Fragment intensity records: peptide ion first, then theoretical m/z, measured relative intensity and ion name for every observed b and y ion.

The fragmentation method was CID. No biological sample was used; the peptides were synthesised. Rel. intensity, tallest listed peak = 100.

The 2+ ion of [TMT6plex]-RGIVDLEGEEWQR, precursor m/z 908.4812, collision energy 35
386.27 | 5 (b1+)
489.26 | 13 (y3+)
506.80 | 2 (b7++)
556.38 | 2 (b3+)
599.84 | 4 (b9++)
618.30 | 13 (y4+)
655.45 | 8 (b4+)
664.36 | 5 (b10++)
747.34 | 1 (y5+)
757.40 | 3 (b11++)
770.47 | 100 (b5+)
804.36 | 28 (y6+)
821.43 | 12 (b12++)
883.56 | 6 (b6+)
933.41 | 2 (y7+)
1012.60 | 19 (b7+)
1046.49 | 92 (y8+)
1069.62 | 3 (b8+)
1161.52 | 5 (y9+)
1198.66 | 13 (b9+)
1260.59 | 2 (y10+)
1327.71 | 14 (b10+)
1373.67 | 1 (y11+)
1430.69 | 11 (y12+)
1513.78 | 2 (b11+)
1641.84 | 5 (b12+)

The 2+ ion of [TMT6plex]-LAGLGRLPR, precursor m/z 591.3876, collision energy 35
175.12 | 14 (y1+)
272.17 | 34 (y2+)
343.25 | 74 (b1+)
356.23 | 2 (y6++)
385.26 | 40 (y3+)
399.26 | 58 (b6++)
414.29 | 39 (b2+)
420.26 | 11 (y8++)
455.81 | 29 (b7++)
471.31 | 32 (b3+)
504.33 | 100 (b8++)
541.36 | 17 (y4+)
584.40 | 48 (b4+)
598.38 | 14 (y5+)
641.42 | 8 (b5+)
711.46 | 9 (y6+)
768.48 | 34 (y7+)
797.52 | 46 (b6+)
839.52 | 73 (y8+)
910.60 | 46 (b7+)
1007.66 | 51 (b8+)

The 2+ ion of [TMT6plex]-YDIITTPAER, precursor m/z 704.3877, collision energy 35
287.15 | 2 (y5++)
393.23 | 14 (b1+)
394.22 | 3 (y7++)
450.76 | 1 (y8++)
472.25 | 14 (y4+)
508.26 | 97 (b2+)
573.30 | 7 (y5+)
621.34 | 37 (b3+)
674.35 | 30 (y6+)
734.43 | 28 (b4+)
787.43 | 23 (y7+)
835.48 | 20 (b5+)
900.51 | 100 (y8+)
936.52 | 22 (b6+)
1015.54 | 26 (y9+)
1033.58 | 2 (b7+)
1104.61 | 7 (b8+)
1233.66 | 22 (b9+)

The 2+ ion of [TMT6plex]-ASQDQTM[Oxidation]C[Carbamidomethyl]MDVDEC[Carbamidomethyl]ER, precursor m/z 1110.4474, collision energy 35
464.19 | 10 (y3+)
593.23 | 70 (y4+)
631.32 | 100 (b4+)
708.26 | 10 (y5+)
759.38 | 10 (b5+)
807.33 | 80 (y6+)
860.43 | 10 (b6+)
922.36 | 10 (y7+)
1213.43 | 10 (y9+)
1413.56 | 30 (b10+)
1589.57 | 20 (y12+)
1627.66 | 30 (b12+)

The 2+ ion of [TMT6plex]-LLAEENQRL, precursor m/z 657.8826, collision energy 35
288.20 | 2 (y2+)
343.25 | 40 (b1+)
416.26 | 4 (y3+)
456.34 | 40 (b2+)
527.38 | 45 (b3+)
530.30 | 38 (y4+)
592.34 | 100 (b8++)
785.46 | 50 (b5+)
788.39 | 15 (y6+)
859.43 | 42 (y7+)
899.50 | 16 (b6+)
972.51 | 55 (y8+)
1027.56 | 11 (b7+)

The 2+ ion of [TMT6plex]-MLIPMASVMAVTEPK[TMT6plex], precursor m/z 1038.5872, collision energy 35
361.21 | 18 (b1+)
376.28 | 4 (y1+)
473.33 | 57 (y2+)
474.29 | 56 (b2+)
587.38 | 74 (b3+)
602.37 | 7 (y3+)
684.43 | 1 (b4+)
703.42 | 19 (y4+)
801.94 | 1 (y13++)
802.49 | 10 (y5+)
815.47 | 7 (b5+)
858.49 | 2 (y14++)
873.52 | 11 (y6+)
886.51 | 11 (b6+)
973.54 | 7 (b7+)
1004.56 | 13 (y7+)
1072.61 | 7 (b8+)
1103.63 | 5 (y8+)
1190.67 | 13 (y9+)
1203.65 | 10 (b9+)
1261.70 | 6 (y10+)
1274.69 | 12 (b10+)
1373.76 | 16 (b11+)
1392.74 | 3 (y11+)
1474.80 | 6 (b12+)
1489.80 | 100 (y12+)
1602.88 | 7 (y13+)
1603.85 | 19 (b13+)
1700.90 | 1 (b14+)
1715.96 | 4 (y14+)

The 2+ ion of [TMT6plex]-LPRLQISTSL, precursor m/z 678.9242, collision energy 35
219.13 | 3 (y2+)
320.18 | 1 (y3+)
343.25 | 28 (b1+)
419.28 | 10 (b5++)
475.82 | 7 (b6++)
519.34 | 14 (b7++)
520.30 | 1 (y5+)
569.86 | 26 (b8++)
596.41 | 5 (b3+)
613.38 | 55 (b9++)
648.36 | 7 (y6+)
709.49 | 2 (b4+)
837.55 | 8 (b5+)
917.54 | 1 (y8+)
950.63 | 10 (b6+)
1014.59 | 100 (y9+)
1037.67 | 8 (b7+)
1138.71 | 6 (b8+)
1225.75 | 2 (b9+)

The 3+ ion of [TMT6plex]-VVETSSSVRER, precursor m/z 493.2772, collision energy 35
175.12 | 18 (y1+)
230.63 | 10 (y3++)
280.17 | 2 (y4++)
304.16 | 5 (y2+)
323.69 | 4 (y5++)
329.24 | 13 (b1+)
367.20 | 4 (y6++)
410.72 | 6 (y7++)
428.31 | 18 (b2+)
460.26 | 6 (y3+)
461.24 | 100 (y8++)
525.76 | 5 (y9++)
557.35 | 51 (b3+)
559.33 | 4 (y4+)
575.30 | 20 (y10++)
587.84 | 21 (b9++)
646.36 | 5 (y5+)
652.36 | 58 (b10++)
658.40 | 11 (b4+)
733.40 | 2 (y6+)
745.43 | 6 (b5+)
820.43 | 2 (y7+)
832.46 | 2 (b6+)
919.49 | 2 (b7+)

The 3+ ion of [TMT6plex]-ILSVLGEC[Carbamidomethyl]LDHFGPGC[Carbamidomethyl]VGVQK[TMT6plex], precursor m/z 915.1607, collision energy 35
330.72 | 2 (y4++)
343.25 | 13 (b1+)
376.28 | 33 (y1+)
456.34 | 10 (b2+)
488.78 | 5 (y7++)
504.33 | 15 (y2+)
537.30 | 10 (y8++)
543.37 | 11 (b3+)
565.81 | 8 (y9++)
603.40 | 8 (y3+)
639.35 | 11 (y10++)
642.44 | 12 (b4+)
660.42 | 43 (y4+)
707.88 | 41 (y11++)
733.90 | 77 (b11++)
755.52 | 31 (b5+)
759.49 | 23 (y5+)
765.39 | 5 (y12++)
807.43 | 57 (b12++)
812.54 | 14 (b6+)
821.93 | 13 (y13++)
835.94 | 100 (b13++)
884.47 | 21 (b14++)
901.95 | 10 (y14++)
919.52 | 4 (y6+)
941.59 | 16 (b7+)
966.47 | 4 (y15++)
976.54 | 21 (y7+)
992.99 | 18 (b16++)
994.98 | 25 (y16++)
1042.53 | 17 (b17++)
1051.52 | 9 (y17++)
1071.04 | 8 (b18++)
1073.60 | 49 (y8+)
1101.62 | 9 (b8+)
1120.57 | 15 (b19++)
1130.62 | 94 (y9+)
1144.57 | 11 (y19++)
1184.60 | 17 (b20++)
1201.11 | 28 (y20++)
1214.70 | 12 (b9+)
1277.69 | 32 (y10+)
1329.73 | 52 (b10+)
1414.75 | 7 (y11+)
1466.79 | 8 (b11+)
1529.77 | 2 (y12+)
1613.86 | 5 (b12+)
1670.88 | 3 (b13+)

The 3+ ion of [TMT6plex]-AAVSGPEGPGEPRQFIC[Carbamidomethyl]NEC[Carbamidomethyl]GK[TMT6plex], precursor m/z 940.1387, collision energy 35
301.21 | 3 (b1+)
372.24 | 7 (b2+)
376.28 | 2 (y1+)
433.30 | 2 (y2+)
471.31 | 9 (b3+)
558.34 | 6 (b4+)
593.33 | 5 (y3+)
615.37 | 5 (b5+)
717.88 | 2 (b13++)
722.37 | 2 (y4+)
781.91 | 2 (b14++)
819.41 | 100 (y11++)
836.41 | 3 (y5+)
841.46 | 19 (b7+)
883.93 | 1 (y12++)
898.48 | 7 (b8+)
911.99 | 2 (b16++)
912.44 | 4 (y13++)
960.97 | 5 (y14++)
989.48 | 37 (y15++)
992.00 | 2 (b17++)
996.44 | 5 (y6+)
1049.02 | 3 (b18++)
1052.56 | 2 (b10+)
1054.00 | 2 (y16++)
1102.52 | 10 (y17++)
1109.53 | 2 (y7+)
1113.54 | 6 (b19++)
1131.04 | 12 (y18++)
1174.55 | 22 (y19++)
1181.60 | 28 (b11+)
1193.56 | 1 (b20++)
1222.07 | 1 (b21++)
1224.09 | 9 (y20++)
1256.60 | 2 (y8+)
1259.60 | 10 (y21++)
1384.66 | 1 (y9+)
1637.81 | 2 (y11+)

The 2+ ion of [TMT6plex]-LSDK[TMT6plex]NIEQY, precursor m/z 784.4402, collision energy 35
343.25 | 7 (b1+)
430.29 | 3 (b2+)
451.79 | 4 (b4++)
508.81 | 22 (b5++)
545.31 | 61 (b3+)
552.27 | 1 (y4+)
565.35 | 24 (b6++)
629.87 | 100 (b7++)
693.90 | 95 (b8++)
902.57 | 3 (b4+)
1016.61 | 4 (b5+)
1023.57 | 62 (y6+)
1129.70 | 7 (b6+)
1138.59 | 5 (y7+)
1225.63 | 17 (y8+)
1258.74 | 9 (b7+)

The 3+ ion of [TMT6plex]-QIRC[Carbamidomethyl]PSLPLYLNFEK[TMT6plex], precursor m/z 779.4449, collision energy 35
314.21 | 2 (b3++)
358.23 | 4 (b1+)
376.28 | 21 (y1+)
394.23 | 3 (b4++)
440.26 | 2 (y5++)
442.75 | 2 (b5++)
471.31 | 2 (b2+)
486.27 | 7 (b6++)
505.32 | 24 (y2+)
521.79 | 2 (y6++)
542.81 | 22 (b7++)
578.33 | 2 (y7++)
591.34 | 16 (b8++)
626.86 | 11 (y8++)
627.41 | 7 (b3+)
647.88 | 54 (b9++)
652.39 | 29 (y3+)
683.40 | 5 (y9++)
726.92 | 16 (y10++)
729.41 | 100 (b10++)
766.43 | 42 (y4+)
785.95 | 11 (b11++)
787.44 | 2 (b4+)
842.97 | 25 (b12++)
855.46 | 2 (y12++)
879.51 | 21 (y5+)
884.50 | 2 (b5+)
916.51 | 23 (b13++)
933.51 | 6 (y13++)
971.53 | 5 (b6+)
981.03 | 22 (b14++)
990.05 | 10 (y14++)
1042.58 | 13 (y6+)
1084.61 | 21 (b7+)
1155.66 | 4 (y7+)
1181.67 | 6 (b8+)
1252.71 | 14 (y8+)
1294.75 | 9 (b9+)
1457.81 | 4 (b10+)
1549.88 | 2 (y11+)
1570.90 | 1 (b11+)

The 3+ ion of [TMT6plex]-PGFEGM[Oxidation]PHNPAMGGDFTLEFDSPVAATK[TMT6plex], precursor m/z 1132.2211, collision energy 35
376.28 | 16 (y1+)
384.24 | 1 (b2+)
477.32 | 16 (y2+)
509.29 | 1 (y8++)
531.31 | 5 (b3+)
548.36 | 19 (y3+)
549.77 | 4 (b8++)
582.83 | 1 (y9++)
606.79 | 28 (b9++)
619.40 | 29 (y4+)
647.35 | 4 (y10++)
655.31 | 5 (b10++)
660.36 | 15 (b4+)
690.83 | 21 (b11++)
703.89 | 4 (y11++)
717.38 | 17 (b5+)
718.47 | 12 (y5+)
754.41 | 4 (y12++)
756.35 | 17 (b12++)
784.86 | 7 (b13++)
813.37 | 8 (b14++)
815.52 | 75 (y6+)
827.95 | 3 (y13++)
864.41 | 24 (b6+)
870.89 | 51 (b15++)
885.46 | 9 (y14++)
902.55 | 100 (y7+)
913.97 | 5 (y15++)
942.48 | 8 (y16++)
944.42 | 23 (b16++)
961.47 | 7 (b7+)
994.95 | 15 (b17++)
1008.00 | 5 (y17++)
1017.58 | 55 (y8+)
1043.52 | 9 (y18++)
1051.49 | 27 (b18++)
1092.05 | 32 (y19++)
1098.52 | 28 (b8+)
1116.01 | 21 (b19++)
1149.07 | 33 (y20++)
1164.65 | 57 (y9+)
1189.54 | 27 (b20++)
1212.57 | 45 (b9+)
1217.60 | 7 (y21++)
1247.06 | 80 (b21++)
1266.13 | 17 (y22++)
1290.57 | 37 (b22++)
1293.69 | 49 (y10+)
1309.62 | 4 (b10+)
1339.10 | 7 (b23++)
1339.64 | 3 (y23++)
1368.15 | 7 (y24++)
1380.66 | 11 (b11+)
1388.63 | 21 (b24++)
1406.77 | 27 (y11+)
1424.15 | 12 (b25++)
1432.68 | 3 (y25++)
1459.67 | 13 (b26++)
1506.21 | 4 (y26++)
1507.82 | 19 (y12+)
1510.19 | 7 (b27++)
1511.70 | 8 (b12+)
1534.72 | 4 (y27++)
1568.72 | 3 (b13+)
1625.74 | 3 (b14+)
1654.89 | 16 (y13+)
1740.77 | 4 (b15+)
1769.92 | 3 (y14+)
1826.94 | 4 (y15+)
1883.96 | 9 (y16+)
1887.84 | 5 (b16+)

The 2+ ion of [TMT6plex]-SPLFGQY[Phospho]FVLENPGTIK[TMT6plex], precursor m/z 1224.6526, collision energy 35
376.28 | 23 (y1+)
414.26 | 2 (b2+)
489.36 | 9 (y2+)
527.34 | 13 (b3+)
590.41 | 7 (y3+)
647.43 | 12 (y4+)
674.41 | 30 (b4+)
731.43 | 9 (b5+)
744.48 | 100 (y5+)
795.41 | 1 (y11++)
858.52 | 52 (y6+)
859.49 | 25 (b6+)
887.95 | 3 (y13++)
961.49 | 1 (y14++)
987.57 | 28 (y7+)
1018.03 | 6 (y15++)
1066.56 | 21 (y16++)
1100.65 | 37 (y8+)
1102.52 | 13 (b7+)
1199.72 | 16 (y9+)
1249.59 | 8 (b8+)
1346.79 | 15 (y10+)
1348.65 | 29 (b9+)
1461.74 | 25 (b10+)
1589.82 | 10 (y11+)
1590.78 | 45 (b11+)
1704.82 | 57 (b12+)
1774.90 | 23 (y13+)
1801.88 | 2 (b13+)
1858.90 | 2 (b14+)
1921.97 | 12 (y14+)